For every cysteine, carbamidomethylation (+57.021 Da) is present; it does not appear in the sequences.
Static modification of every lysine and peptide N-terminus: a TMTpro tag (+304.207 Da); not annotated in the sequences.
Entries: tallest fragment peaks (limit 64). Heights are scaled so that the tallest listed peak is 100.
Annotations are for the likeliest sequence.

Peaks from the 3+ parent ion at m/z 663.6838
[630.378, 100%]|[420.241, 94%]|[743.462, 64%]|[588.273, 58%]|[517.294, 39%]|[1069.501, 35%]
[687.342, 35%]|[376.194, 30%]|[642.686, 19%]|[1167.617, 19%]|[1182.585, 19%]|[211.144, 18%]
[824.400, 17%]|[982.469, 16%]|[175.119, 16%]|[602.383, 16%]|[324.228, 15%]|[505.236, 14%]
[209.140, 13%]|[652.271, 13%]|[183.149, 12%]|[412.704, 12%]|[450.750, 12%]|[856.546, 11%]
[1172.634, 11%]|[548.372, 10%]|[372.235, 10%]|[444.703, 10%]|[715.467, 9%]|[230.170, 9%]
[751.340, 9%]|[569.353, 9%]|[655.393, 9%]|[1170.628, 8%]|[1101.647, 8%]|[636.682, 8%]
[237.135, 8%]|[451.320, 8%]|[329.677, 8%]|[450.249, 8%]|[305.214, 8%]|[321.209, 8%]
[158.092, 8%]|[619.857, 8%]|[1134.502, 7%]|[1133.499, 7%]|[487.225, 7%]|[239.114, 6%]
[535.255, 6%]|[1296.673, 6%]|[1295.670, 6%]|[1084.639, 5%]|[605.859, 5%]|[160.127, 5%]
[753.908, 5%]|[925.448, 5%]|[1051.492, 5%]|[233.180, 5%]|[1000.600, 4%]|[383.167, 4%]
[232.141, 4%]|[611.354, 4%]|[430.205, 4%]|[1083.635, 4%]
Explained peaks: y_1-NH3 at 158.092, y_1 at 175.119, int PL-CO at 183.149, int HV-CO at 209.140, int PL at 211.144, y_2 at 232.141, int HV at 237.135, int TH at 239.114, tag ion at 305.214, int PLL at 324.228, y_4 at 376.194, int SGTH at 383.167, y_8-CH4SO^2+ at 412.704, b_1 at 420.241, y_8^2+ at 444.703, y_5-H2O at 487.225, y_5 at 505.236, b_2 at 517.294, y_6-CH4SO at 588.273, a_3 at 602.383, b_9^2+ at 619.857, b_3 at 630.378, y_6 at 652.271, y_7-CH4SO at 687.342, a_4 at 715.467, b_4 at 743.462, y_7 at 751.340, y_8-CH4SO at 824.400, b_5 at 856.546, y_9-CH4SO at 925.448, y_10-CH4SO at 982.469, b_7 at 1000.600, y_11-CH4SO at 1069.501, b_8-H2O at 1083.635, b_8-H2O 13C at 1084.639, b_8 at 1101.647, y_11 at 1133.499, y_11 13C at 1134.502, y_12-CH4SO at 1182.585, y_13-CH4SO at 1295.670, y_13-CH4SO 13C at 1296.673
Peptide call: DPLLLSGTHVM[+15.9949]EGSGR
Probability correct: 99%
Chemical formula: C78[13C]7H142N22[15N]2O28S; Calculated mass: 1988.0322 Da; Mass error: -1.3 ppm; Matched intensity: 80%; Bonds covered: 13 of 15; Protein match: Plasma membrane calcium-transporting ATPase 1 (Atp2b1, P11505); Order not fixed by the main ion series: S6-G7, G13-S14

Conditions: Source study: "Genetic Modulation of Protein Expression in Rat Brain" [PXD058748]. Sample from Rattus norvegicus. Experimental condition: material: whole brain. Digestion protease: trypsin. Acquired on Orbitrap Fusion with HCD.